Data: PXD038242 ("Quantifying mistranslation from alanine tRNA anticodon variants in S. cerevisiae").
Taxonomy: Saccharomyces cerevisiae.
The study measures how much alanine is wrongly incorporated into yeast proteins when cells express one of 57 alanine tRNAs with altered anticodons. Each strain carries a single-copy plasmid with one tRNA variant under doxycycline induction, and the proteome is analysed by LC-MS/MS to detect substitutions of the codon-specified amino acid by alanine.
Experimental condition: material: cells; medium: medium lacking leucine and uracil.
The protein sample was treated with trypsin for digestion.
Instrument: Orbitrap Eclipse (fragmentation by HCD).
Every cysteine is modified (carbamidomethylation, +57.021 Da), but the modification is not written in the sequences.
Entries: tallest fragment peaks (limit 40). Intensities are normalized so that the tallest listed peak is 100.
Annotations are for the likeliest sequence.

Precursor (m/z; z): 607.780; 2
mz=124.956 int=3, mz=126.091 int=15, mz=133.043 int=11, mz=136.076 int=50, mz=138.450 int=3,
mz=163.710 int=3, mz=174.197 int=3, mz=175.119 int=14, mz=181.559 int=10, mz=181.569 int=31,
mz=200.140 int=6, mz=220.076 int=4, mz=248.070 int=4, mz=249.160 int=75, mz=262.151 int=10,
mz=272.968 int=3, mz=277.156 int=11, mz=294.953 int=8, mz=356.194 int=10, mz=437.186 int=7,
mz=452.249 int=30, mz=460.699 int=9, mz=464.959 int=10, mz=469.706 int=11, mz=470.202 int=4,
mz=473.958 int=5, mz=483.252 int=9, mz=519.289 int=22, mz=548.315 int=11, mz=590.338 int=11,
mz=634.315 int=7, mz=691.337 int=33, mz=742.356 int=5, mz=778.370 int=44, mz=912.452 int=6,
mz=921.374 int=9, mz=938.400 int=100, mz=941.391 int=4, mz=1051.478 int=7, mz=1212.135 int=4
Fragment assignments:
| m/z | ion |
|---|---|
| 175.119 | y1 |
| 262.151 | y2 |
| 519.289 | y4 |
| 634.315 | y5 |
| 691.337 | y6 |
| 778.370 | y7 |
| 938.400 | y8 |
| 469.706 | y8++ |
| 1051.478 | y9 |
| 277.156 | b2 |
| 437.186 | b3 |
| 921.374 | y8-NH3 |
| 460.699 | y8-H2O++ |
| 249.160 | a2 |
| 220.076 | internal-CS-CO |
| 248.070 | internal-CS |
| 126.091 | immonium K(ac)-NH3 |
| 133.043 | immonium C(cam) |
| 136.076 | immonium Y |
Sequence: YICSGDSK(+42.01)SR, near certain
PTMs: acetylation on K8; Calculated monoisotopic mass: 1213.5397 Da; Share of listed intensity explained: 71%; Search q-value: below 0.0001; Taxon: Saccharomyces cerevisiae; Precursor neutral mass: 1213.545 Da; Stretches of unproven order: S7-K8